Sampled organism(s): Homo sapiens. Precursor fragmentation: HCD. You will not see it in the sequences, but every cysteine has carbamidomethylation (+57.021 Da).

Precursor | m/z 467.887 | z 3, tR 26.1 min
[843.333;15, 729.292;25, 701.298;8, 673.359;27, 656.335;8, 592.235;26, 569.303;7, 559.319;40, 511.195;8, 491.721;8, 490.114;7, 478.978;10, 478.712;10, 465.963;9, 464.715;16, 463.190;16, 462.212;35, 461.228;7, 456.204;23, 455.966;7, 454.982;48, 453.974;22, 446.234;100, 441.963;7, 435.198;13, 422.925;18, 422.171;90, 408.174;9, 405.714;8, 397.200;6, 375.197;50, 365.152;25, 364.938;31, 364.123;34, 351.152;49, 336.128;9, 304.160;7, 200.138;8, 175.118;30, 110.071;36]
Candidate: [Gln->pyro-Glu]-QDHVEHNLAAER
Conf.: very high
Mods: cyclisation to pyroglutamate on the N-terminus
Elemental formula: C58H88N20O21
Calculated monoisotopic mass: 1400.6433 Da
Intensity explained: 68%
Observed mass: 1400.639 Da
Residues the ladder does not order: Q1-H3
Peak annotations: y1 175.118; y2 304.160; y3 375.197; y4 446.234; y5 559.319; y6 673.359; y7^2+ 405.714; b3 364.123; b4 463.190; b5 592.235; b6 729.292; b6^2+ 365.152; b7 843.333; b7^2+ 422.171; b8^2+ 478.712; y6-NH3 656.335; y7-NH3^2+ 397.200; y8-H2O^2+ 461.228; a3 336.128; a4 435.198; a6 701.298; precursor-NH3^3+ 462.212; Imm-H 110.071